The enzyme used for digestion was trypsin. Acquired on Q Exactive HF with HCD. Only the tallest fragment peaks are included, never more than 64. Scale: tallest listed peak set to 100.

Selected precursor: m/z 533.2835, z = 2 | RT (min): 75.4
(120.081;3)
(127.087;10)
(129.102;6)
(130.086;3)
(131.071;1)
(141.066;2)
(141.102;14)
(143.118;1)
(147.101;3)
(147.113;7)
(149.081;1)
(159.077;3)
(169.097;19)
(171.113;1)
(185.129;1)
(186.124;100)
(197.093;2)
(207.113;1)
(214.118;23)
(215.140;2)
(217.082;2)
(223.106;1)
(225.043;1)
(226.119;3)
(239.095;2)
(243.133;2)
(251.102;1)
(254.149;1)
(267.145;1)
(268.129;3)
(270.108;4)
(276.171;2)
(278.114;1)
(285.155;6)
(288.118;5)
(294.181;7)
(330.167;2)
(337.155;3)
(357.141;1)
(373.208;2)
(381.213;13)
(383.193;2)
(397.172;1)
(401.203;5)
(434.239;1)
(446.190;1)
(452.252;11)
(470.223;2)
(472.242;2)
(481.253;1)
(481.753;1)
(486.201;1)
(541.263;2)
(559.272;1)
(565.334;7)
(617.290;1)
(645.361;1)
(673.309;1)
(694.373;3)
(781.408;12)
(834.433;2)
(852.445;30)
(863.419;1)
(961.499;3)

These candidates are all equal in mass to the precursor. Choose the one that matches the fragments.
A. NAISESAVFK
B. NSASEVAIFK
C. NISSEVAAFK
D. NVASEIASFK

The answer is D. The counts of b and y ions that match are 3 for A, 2 for B, 2 for C and 10 for D.

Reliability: 0.99
Peaks accounted for: 147.113 [y1 +K], 294.181 [y2 +F], 381.213 [y3 +S], 452.252 [y4 +A], 565.334 [y5 +I], 694.373 [y6 +E], 781.408 [y7 +S], 852.445 [y8 +A], 214.118 [b2 +NV], 285.155 [b3 +A], 129.102 [y1-H2O], 130.086 [y1-NH3], 276.171 [y2-H2O], 434.239 [y4-H2O], 834.433 [y8-H2O], 197.093 [b2-NH3], 267.145 [b3-H2O], 268.129 [b3-NH3], 186.124 [a2], 141.066 [internal-AS-H2O], 143.118 [internal-VA-CO], 159.077 [internal-AS], 171.113 [internal-VA], 185.129 [internal-IA], 215.140 [internal-EI-CO], 217.082 [internal-SE], 243.133 [internal-EI], 270.108 [internal-ASE-H2O], 288.118 [internal-ASE], 330.167 [internal-SEI], 401.203 [internal-ASEI], 120.081 [immonium F]